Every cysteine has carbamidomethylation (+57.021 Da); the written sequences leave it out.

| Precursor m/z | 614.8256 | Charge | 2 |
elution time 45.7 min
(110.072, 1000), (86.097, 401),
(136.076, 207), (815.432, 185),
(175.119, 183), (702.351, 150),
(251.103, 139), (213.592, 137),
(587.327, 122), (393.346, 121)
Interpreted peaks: 175.12 is y1; 587.33 is y5; 702.35 is y6; 815.43 is y7; 86.10 is immonium L/I; 110.07 is immonium H; 136.08 is immonium Y
Peptide: LYHLDLNGQR (more likely than not, 80%); or LYHIDLNGQR (less likely, 10%)
Observed mass: 1227.637 Da

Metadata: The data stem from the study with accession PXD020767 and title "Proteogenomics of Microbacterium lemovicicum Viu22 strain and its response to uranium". Sample organism: Microbacterium sp. LEw-1055. Sample conditions: strain: Viu22. Digestion was done with trypsin. Acquired on Q Exactive HF.